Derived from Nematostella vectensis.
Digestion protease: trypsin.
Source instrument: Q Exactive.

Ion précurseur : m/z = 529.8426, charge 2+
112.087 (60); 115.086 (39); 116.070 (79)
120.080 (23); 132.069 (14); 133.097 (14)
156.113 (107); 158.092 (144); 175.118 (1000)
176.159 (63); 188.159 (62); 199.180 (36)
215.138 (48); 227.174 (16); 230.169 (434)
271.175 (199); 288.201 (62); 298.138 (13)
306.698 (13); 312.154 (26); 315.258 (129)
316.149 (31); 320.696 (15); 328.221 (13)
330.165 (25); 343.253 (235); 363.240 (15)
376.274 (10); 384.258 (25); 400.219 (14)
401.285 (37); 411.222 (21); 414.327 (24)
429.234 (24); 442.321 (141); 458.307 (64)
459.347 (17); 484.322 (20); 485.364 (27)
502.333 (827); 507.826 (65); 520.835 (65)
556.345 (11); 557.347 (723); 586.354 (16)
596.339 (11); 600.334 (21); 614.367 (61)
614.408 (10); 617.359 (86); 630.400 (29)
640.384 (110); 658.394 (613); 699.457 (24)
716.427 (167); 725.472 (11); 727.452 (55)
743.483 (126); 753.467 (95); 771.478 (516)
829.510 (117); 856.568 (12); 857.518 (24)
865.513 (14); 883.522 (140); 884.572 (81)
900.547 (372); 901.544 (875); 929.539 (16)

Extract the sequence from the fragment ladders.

The precursor m/z of 529.8426 at charge 2+ translates to a neutral mass of 1057.671 Da.

y ions read from the C-terminal end; the starting point is water plus a proton (19.018):
y1 175.118: +156.100 = R
y2 288.201: +113.083 = L/I
y3 401.285: +113.084 = L/I
y4 502.333: +101.048 = T
y5 617.359: +115.026 = D
y6 716.427: +99.068 = V
From the last y ion to the whole peptide (MH+): 342.25 = L/I with the terminal +229.16

b ladder from the N-terminus, baseline proton = 1.007:
b1 343.253: +342.246 = L/I with the terminal +229.16
b2 442.321: +99.068 = V
b3 557.347: +115.026 = D
b4 658.394: +101.047 = T
b5 771.478: +113.084 = L/I
The gap from the last b ion to the whole peptide (MH+, less water) is 269.19, which corresponds to maybe L/I + R; order not shown

For the matched peptide, (+229.16)-LVDTLIR, the calculated mass is 1057.670 Da. These steps cannot tell L from I.

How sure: 95%
Labelled peaks: y1 = 175.118 | y2 = 288.201 | y3 = 401.285 | y4 = 502.333 | y5 = 617.359 | y6 = 716.427 | b1 = 343.253 | b2 = 442.321 | b3 = 557.347 | b4 = 658.394 | b5 = 771.478 | y1-NH3 = 158.092 | y2-NH3 = 271.175 | y3-NH3 = 384.258 | y4-H2O = 484.322 | y5-NH3 = 600.334 | b4-H2O = 640.384 | b5-H2O = 753.467 | a1 = 315.258 | a2 = 414.327 | a4 = 630.400 | a5 = 743.483 | prec-H2O 2+ = 520.835 | int(LI-CO) = 199.180 | int(TL) = 215.138 | int(LI) = 227.174 | int(VDT-H2O) = 298.138 | int(DTL-H2O) = 312.154 | int(VDT) = 316.149 | int(TLI) = 328.221 | int(DTL) = 330.165 | int(VDTL) = 429.234 | immonium R-NH3 = 112.087 | intact tag = 230.169